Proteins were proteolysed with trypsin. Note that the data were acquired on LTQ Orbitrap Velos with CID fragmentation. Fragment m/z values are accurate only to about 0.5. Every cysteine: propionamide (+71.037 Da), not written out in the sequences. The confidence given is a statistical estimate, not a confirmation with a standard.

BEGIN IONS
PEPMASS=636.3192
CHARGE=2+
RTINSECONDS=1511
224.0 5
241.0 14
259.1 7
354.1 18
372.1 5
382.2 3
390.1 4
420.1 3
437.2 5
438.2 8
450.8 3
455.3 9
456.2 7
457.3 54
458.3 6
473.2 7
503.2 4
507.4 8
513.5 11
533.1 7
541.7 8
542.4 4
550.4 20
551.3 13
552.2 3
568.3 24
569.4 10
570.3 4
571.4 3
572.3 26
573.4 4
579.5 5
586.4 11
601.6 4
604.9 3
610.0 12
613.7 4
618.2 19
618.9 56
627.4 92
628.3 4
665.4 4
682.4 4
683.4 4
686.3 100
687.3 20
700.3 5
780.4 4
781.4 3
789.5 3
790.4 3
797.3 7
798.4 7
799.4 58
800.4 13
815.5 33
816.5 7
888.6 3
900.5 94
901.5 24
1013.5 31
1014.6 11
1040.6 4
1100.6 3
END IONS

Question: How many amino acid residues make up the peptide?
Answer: It has 12 residues.

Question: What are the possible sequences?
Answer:
- NGSLTINDPQGR	99%

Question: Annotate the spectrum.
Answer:
457.3,y4
572.3,y5
686.3,y6
799.4,y7
900.5,y8
450.8,y8²⁺
1013.5,y9
507.4,y9²⁺
1100.6,y10
579.5,y11²⁺
259.1,b3
372.1,b4
473.2,b5
586.4,b6
700.3,b7
815.5,b8
1040.6,b10
241.0,b3-H2O
354.1,b4-H2O
455.3,b5-H2O
568.3,b6-H2O
682.4,b7-H2O
797.3,b8-H2O
798.4,b8-NH3
627.4,precursor-H2O²⁺
458.3,y4+i
569.4,b6-H2O+i
573.4,y5+i
687.3,y6+i
800.4,y7+i
816.5,b8+i
901.5,y8+i
1014.6,y9+i